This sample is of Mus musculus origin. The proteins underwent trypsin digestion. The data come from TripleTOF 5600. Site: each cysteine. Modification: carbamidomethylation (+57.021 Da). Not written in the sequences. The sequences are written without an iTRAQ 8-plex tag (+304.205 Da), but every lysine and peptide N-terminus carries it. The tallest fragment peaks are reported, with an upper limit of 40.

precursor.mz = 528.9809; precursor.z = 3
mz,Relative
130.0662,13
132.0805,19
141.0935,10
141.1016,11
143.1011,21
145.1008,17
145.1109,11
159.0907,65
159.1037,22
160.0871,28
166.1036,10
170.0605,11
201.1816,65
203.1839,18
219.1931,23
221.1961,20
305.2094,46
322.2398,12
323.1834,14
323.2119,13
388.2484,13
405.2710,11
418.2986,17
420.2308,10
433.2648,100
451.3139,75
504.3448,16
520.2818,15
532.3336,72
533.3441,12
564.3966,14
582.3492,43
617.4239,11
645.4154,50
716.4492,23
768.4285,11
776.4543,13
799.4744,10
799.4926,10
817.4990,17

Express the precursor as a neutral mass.
Neutral mass = 3 × (m/z − 1.00728) = 1583.921 Da.

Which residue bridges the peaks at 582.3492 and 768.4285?
Observed difference: 186.0793. Matching residue: tryptophan (W). Residue mass: 186.0793.

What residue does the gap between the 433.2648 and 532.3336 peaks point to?
The distance between the peaks is 99.0688, which fits the residue mass of valine (V), 99.0684.

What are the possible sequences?
1) QVLATWMK (confidence 99%)

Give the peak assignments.
433.2648 is b1, 451.3139 is y1, 532.3336 is b2, 159.0907 is imm W, 645.4154 is b3, 305.2094 is cleaved tag, 582.3492 is y2, 716.4492 is b4, 817.4990 is b5, 504.3448 is a2, 405.2710 is a1, 768.4285 is y3, 617.4239 is a3, 799.4926 is b5-H2O